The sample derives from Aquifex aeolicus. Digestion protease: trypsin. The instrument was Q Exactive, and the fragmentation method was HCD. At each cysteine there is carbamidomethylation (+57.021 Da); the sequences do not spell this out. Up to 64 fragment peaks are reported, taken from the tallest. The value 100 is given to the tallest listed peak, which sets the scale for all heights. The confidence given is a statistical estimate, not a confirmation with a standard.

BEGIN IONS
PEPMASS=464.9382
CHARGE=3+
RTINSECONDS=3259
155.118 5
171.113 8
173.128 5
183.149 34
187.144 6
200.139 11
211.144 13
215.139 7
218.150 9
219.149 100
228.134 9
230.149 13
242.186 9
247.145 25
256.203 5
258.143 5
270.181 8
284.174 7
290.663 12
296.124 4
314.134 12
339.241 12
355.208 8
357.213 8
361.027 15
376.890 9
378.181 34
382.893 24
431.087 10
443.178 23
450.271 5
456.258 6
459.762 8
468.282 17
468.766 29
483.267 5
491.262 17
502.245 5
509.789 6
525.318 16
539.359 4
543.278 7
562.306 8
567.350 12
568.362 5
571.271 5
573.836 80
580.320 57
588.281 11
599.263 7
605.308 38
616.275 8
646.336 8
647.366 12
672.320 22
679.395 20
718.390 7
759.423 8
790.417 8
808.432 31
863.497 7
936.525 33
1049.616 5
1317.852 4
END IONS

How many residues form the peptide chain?
Peptide length = 12 residues.

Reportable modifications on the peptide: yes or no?
No, none.

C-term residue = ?
Lysine, written K.

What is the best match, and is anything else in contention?
VFPLKEVPQAHK - 99%

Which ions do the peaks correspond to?
219.149  a(2)
573.836  y(10)²⁺
580.320  y(5)
183.149  internal PL-CO
936.525  y(8)
808.432  y(7)
468.766  y(8)²⁺
247.145  b(2)
382.893  y(10)³⁺
679.395  y(6)
468.282  internal PLKE
525.318  y(9)²⁺
211.144  internal PL
647.366  y(11)²⁺
567.350  internal PLKEV
339.241  internal PLK
290.663  y(5)²⁺
242.186  internal LK
790.417  y(7)-H2O
357.213  internal KEV
355.208  y(3)
459.762  y(8)-H2O²⁺
284.174  y(2)
1049.616  y(9)
483.267  y(4)
258.143  internal KE
Likely co-fragmented peptide: TKPTDELNICAK, charge 3, m/z 463.91; its peaks: y(2) 218.150, b(2) 230.149, y(3) 378.181, y(4) 491.262, b(5) 543.278, y(5) 605.308, b(6) 672.320, y(6) 718.390